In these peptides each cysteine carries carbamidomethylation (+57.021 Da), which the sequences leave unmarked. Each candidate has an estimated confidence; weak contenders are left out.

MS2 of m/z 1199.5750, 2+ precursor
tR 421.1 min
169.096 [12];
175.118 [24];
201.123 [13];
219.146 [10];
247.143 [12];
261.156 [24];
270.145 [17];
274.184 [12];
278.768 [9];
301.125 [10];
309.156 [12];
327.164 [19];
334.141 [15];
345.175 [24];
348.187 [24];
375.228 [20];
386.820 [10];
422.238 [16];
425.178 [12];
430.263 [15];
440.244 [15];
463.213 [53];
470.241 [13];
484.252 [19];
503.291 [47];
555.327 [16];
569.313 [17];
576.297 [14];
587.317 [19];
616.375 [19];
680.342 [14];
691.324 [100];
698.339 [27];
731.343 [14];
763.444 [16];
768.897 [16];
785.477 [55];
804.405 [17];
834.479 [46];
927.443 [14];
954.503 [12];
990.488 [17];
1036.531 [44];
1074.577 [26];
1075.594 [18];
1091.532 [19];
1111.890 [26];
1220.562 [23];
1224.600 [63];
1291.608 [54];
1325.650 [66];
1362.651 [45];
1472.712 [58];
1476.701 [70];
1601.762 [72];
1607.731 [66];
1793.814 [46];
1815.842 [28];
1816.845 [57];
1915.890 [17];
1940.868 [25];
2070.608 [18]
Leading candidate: STVGLFWMNAAETWIDIDSNK
ID confidence: 99%
Elemental formula: C108H160N26O34S
Calculated monoisotopic mass: 2397.1311 Da
Backbone bonds with an ion: 16 of 20
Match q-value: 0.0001
From protein: Neutral alpha-glucosidase AB (TRIADDRAFT_37096, B3RJS4)
Precursor neutral mass: 2397.135 Da
Residues whose order the peaks leave open: S1-G4, N20-K21
Assignments: 261.16 is y2, 270.15 is b3-H2O, 327.16 is b4-H2O, 345.18 is b4, 348.19 is y3, 440.24 is b5-H2O, 463.21 is y4, 576.30 is y5, 587.32 is b6-H2O, 691.32 is y6, 804.41 is y7, 990.49 is y8, 1091.53 is y9, 1220.56 is y10, 1291.61 is y11, 1362.65 is y12, 1476.70 is y13, 1607.73 is y14, 1793.81 is y15, 1940.87 is y16

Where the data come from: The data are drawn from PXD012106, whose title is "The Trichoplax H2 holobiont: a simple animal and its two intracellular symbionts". Species sampled: Trichoplax sp. H2. Sample conditions: material: whole animals. Digestion enzyme: trypsin. Note that the data were acquired on Q Exactive with HCD fragmentation.